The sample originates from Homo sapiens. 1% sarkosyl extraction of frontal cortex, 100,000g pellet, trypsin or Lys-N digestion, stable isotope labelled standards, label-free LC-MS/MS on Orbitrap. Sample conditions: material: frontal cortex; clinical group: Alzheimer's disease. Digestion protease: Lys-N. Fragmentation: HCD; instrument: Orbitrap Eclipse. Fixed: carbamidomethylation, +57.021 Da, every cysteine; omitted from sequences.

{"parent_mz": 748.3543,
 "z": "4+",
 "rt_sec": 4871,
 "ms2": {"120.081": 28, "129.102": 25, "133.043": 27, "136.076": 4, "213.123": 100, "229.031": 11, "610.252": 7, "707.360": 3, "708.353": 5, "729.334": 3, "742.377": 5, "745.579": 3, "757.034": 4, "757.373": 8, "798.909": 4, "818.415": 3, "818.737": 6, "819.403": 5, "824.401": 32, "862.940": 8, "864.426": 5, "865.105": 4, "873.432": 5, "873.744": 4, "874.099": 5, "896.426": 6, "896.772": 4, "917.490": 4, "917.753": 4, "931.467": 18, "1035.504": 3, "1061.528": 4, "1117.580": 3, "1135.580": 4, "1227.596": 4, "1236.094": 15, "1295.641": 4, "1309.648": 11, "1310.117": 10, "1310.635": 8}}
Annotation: {"213.123": "y_2 +PP", "742.377": "b_13^2+", "798.909": "b_14^2+ +L", "862.940": "b_15^2+ +Q", "931.467": "b_16^2+ +H", "1061.528": "b_18^2+ +PY", "757.034": "b_19^3+ +F", "1236.094": "b_21^2+ +SD", "824.401": "b_21^3+", "1309.648": "b_22^2+ +F", "873.432": "b_22^3+", "1227.596": "b_21-17^2+", "610.252": "PYFSD internal", "120.081": "Imm-F", "133.043": "Imm-C(cam)", "136.076": "Imm-Y", "757.373": "b_19^3+ M+1"}
Top hit: KCNPVQRISAEEALQHPYFSDFCPP (good)
Elemental formula: C132H196N36O40S2
Mass error: +1.0 ppm
Bond coverage: 9 of 24
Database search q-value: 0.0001
Species: Homo sapiens